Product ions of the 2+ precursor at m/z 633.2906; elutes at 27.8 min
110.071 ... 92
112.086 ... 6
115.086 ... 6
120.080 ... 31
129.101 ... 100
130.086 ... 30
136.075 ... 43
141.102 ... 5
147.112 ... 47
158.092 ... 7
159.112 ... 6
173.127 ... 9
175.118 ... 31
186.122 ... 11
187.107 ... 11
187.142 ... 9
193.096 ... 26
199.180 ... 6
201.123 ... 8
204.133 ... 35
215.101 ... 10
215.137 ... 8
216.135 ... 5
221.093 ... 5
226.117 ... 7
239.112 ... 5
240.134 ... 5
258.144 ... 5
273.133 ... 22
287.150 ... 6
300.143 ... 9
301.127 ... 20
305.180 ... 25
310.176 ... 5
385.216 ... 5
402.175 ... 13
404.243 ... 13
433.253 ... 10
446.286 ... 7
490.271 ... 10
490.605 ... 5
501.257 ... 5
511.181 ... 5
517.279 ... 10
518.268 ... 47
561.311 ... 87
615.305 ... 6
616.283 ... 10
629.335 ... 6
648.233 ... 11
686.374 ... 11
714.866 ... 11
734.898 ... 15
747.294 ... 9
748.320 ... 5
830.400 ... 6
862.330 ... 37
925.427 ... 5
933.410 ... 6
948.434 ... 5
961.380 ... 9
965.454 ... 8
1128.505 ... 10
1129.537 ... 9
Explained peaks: 147.112 = y1 | 204.133 = y2 | 305.180 = y3 | 404.243 = y4 | 965.454 = y8 | 1128.505 = y9 | 301.127 = b2 | 648.233 = b4 | 747.294 = b5 | 862.330 = b6 | 129.101 = y1-H2O | 130.086 = y1-NH3 | 186.122 = y2-H2O | 187.107 = y2-NH3 | 501.257 = y5-H2O | 948.434 = y8-NH3 | 273.133 = a2 | 240.134 = internal VTG-H2O | 258.144 = internal VTG | 511.181 = internal YW[+31.9898]E | 110.071 = H immonium | 136.075 = Y immonium
Putative IDs:
#1 HYW[+31.9898]EVDVTGK (0.90)
Modified residues: dioxidation on W3
Elemental formula: C57H80N14O19
Intensity explained: 52%
Bonds covered: 8 of 9
Source protein: E3 ubiquitin-protein ligase TRIM21 (TRIM21, P19474)
Protein positions: 342-351
Residues the ladder does not order: W3-E4

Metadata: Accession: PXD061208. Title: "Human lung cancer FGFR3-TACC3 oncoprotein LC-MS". Origin (species): Homo sapiens. RIPA lysis, anti-FLAG M2 bead immunoprecipitation, FASP trypsin digestion; nanoLC (C18, 60 min gradient) on Orbitrap Exploris 480 with FAIMS (-40/-60 V), DDA HCD, label-free. Sample details: strain: A549; material: cell lysate immunoprecipitate; extract: anti-FLAG immunoprecipitation. The peptides result from digestion with trypsin. Measured on Orbitrap Exploris 480 (HCD).